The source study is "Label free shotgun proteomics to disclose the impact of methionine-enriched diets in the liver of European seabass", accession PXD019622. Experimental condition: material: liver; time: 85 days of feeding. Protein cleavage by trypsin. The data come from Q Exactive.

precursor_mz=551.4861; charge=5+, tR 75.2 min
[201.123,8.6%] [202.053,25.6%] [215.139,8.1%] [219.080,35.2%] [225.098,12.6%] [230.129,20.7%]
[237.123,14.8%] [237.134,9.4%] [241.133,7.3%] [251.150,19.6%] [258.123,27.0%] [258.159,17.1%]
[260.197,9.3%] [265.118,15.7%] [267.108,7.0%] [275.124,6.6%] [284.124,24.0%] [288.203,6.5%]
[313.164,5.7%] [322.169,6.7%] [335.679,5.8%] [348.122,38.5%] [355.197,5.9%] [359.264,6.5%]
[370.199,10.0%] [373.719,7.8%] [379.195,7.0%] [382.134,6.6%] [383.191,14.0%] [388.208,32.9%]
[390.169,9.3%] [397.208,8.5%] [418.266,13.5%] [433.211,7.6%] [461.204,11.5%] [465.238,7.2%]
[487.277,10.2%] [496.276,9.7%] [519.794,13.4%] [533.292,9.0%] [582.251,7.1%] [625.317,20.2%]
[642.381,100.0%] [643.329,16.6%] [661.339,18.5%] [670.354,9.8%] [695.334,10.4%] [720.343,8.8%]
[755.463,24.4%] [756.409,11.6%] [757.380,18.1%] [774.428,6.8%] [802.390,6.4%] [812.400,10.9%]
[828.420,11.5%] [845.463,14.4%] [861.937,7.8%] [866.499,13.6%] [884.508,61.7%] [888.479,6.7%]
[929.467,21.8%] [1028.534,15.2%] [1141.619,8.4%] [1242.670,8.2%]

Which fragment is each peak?
y2 at 260.20, y4 at 418.27, y5 at 533.29, y6 at 670.35, y6++ at 335.68, y7 at 757.38, y7++ at 379.20, y8 at 828.42, y9 at 929.47, y9++ at 465.24, y10 at 1028.53, y11 at 1141.62, y12 at 1242.67, y15++ at 812.40, y16++ at 861.94, b2 at 251.15, b3 at 388.21, b4 at 487.28, b6 at 661.34, b7 at 774.43, b8 at 845.46, y4-NH3++ at 201.12, b3-H2O at 370.20, b6-H2O at 643.33, b6-H2O++ at 322.17, b7-H2O at 756.41, int. DEH at 382.13

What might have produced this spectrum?
1. LHHVSSLAWVDEHTLVTASHDASIK (prob. 0.99)
Probable second peptide in the scan: AM(+15.99)ELPADVIK (2+, m/z 551.79): b2 at 219.08, b3 at 348.12, y3 at 359.26, b4 at 461.20, y6 at 642.38, y7 at 755.46, y8 at 884.51